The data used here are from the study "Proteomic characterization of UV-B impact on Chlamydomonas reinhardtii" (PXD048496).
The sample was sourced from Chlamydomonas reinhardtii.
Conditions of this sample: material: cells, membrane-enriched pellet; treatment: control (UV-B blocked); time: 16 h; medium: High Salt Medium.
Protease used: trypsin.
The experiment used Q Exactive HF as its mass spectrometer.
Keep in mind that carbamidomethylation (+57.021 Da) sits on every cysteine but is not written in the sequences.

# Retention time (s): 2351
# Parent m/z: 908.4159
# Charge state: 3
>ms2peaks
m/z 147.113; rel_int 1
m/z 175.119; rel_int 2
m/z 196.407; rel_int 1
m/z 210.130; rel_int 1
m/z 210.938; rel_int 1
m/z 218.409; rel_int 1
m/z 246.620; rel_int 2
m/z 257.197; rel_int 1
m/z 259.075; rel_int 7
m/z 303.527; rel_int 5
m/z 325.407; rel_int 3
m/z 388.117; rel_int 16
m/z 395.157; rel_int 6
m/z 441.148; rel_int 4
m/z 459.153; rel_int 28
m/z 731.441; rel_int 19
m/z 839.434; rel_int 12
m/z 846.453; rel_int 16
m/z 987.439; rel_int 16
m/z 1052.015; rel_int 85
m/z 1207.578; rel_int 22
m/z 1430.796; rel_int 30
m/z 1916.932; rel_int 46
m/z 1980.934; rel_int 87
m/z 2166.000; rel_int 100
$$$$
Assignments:
y1 +K 147.113
y6 731.441
y16 1980.934
y18 +GQ 2166.000
b2 +(-17.03)-QM(+15.99) 259.075
b3 +E 388.117
b4 +A 459.153
y16-64 1916.932
b4-64 395.157
b4-18 441.148
Suggested sequence: (-17.03)-QM(+15.99)EAVGQPFDREDM(+15.99)LDDVRETVK
Estimated probability: 90%
Elemental formula: C113H179N31O43S2; Monoisotopic mass: 2722.2214 Da; Mass error: +1.6 ppm; Explained intensity: 61%; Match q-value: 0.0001; Source protein: peptidylprolyl isomerase (CHLRE_01g001750v5, A8JD56); Location: 490-512; Neutral mass: 2722.226 Da